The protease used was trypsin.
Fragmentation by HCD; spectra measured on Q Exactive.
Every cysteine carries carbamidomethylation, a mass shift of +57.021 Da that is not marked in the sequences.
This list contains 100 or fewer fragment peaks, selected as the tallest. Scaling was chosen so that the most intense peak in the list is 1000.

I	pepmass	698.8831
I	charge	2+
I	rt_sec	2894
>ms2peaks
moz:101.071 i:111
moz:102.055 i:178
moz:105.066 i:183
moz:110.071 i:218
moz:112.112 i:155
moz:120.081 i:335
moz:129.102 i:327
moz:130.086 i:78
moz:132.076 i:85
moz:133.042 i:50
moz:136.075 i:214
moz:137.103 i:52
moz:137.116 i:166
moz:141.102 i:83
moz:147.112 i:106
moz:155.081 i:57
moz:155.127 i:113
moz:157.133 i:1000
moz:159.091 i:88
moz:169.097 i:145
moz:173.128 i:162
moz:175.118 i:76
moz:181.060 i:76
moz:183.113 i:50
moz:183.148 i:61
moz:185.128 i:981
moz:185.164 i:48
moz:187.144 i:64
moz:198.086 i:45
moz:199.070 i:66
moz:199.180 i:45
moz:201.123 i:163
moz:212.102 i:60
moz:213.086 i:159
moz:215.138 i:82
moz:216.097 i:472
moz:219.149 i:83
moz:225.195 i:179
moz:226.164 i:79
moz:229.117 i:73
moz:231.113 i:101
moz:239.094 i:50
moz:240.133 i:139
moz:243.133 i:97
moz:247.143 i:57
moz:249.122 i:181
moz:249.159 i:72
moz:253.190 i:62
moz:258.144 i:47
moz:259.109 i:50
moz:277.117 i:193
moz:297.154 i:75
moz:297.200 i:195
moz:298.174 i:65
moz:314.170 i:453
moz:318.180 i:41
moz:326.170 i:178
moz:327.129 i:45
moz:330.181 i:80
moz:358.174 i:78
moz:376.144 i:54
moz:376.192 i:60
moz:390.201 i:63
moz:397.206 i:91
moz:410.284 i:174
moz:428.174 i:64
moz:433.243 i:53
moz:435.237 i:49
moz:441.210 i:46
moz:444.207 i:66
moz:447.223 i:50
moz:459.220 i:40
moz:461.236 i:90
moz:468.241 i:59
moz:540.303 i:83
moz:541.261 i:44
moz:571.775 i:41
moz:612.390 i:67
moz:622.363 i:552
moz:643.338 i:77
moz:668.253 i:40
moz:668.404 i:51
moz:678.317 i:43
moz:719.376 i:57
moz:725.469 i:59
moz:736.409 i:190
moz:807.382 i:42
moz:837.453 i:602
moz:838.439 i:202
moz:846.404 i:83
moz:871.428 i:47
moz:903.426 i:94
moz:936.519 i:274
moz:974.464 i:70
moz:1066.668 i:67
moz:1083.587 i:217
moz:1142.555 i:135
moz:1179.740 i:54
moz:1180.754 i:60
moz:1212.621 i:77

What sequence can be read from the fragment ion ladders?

Precursor at m/z 698.8831 and 2+, hence neutral mass 1395.752 Da.

y series, C-terminal residue first, counted from water plus a proton (19.018):
y1 155.127: +136.109 = K(+8.01)
y2 226.164: +71.037 = A
y3 297.200: +71.036 = A
y4 410.284: +113.084 = L/I
y6 622.363: +212.079 = a gap that fits D + P (order open)
y7 736.409: +114.046 = N
y8 837.453: +101.044 = T
y9 936.519: +99.066 = V
y10 1083.587: +147.068 = F
y11 1212.621: +129.034 = E
Step from the last y ion to MH+: 184.14 = a gap that fits A + L/I (order open)

b ladder, starting at 1.007 for a proton, read from the N-terminus:
b2 185.128: +184.121 = a gap that fits A + L/I (order open)
b3 314.170: +129.042 = E
b4 461.236: +147.066 = F

Reading, N- to C-terminus: {184.121}EFVTN{212.079}LAAK[+8.0142] (unresolved stretches are given as masses). Each L may be isoleucine.

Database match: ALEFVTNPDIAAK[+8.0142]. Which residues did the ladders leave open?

184.121: AL, 184.121 by calculation
212.079: PD, 212.080 by calculation
The whole peptide comes to 1395.749 Da, against 1395.752 measured.

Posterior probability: 99%
Fragment ions: a2 (157.133) | b2 (185.128) | y8 (837.453) | y6 (622.363) | int(TN) (216.097) | b3 (314.170) | immonium F (120.081) | y9 (936.519) | y10 (1083.587) | y3 (297.200) | int(EF) (277.117) | y7 (736.409) | int(EF-CO) (249.122) | immonium E (102.055) | int(PDI) (326.170) | y4 (410.284) | y1-H2O (137.116) | int(VT) (201.123) | int(VT-CO) (173.128) | int(PD) (213.086) | y1 (155.127) | int(LE) (243.133) | int(PDIA) (397.206) | b4 (461.236) | int(FV-CO) (219.149) | int(LE-CO) (215.138) | y2 (226.164) | y11 (1212.621) | b6-H2O (643.338) | int(DI) (229.117) | int(TNPD) (428.174) | int(LEF) (390.201) | int(NP) (212.102) | int(PDIAA) (468.241) | y7-NH3 (719.376) | int(FV) (247.143) | a4 (433.243) | int(VT-H2O) (183.113) | int(EF-H2O) (259.109) | int(NPD) (327.129) | int(TN-H2O) (198.086)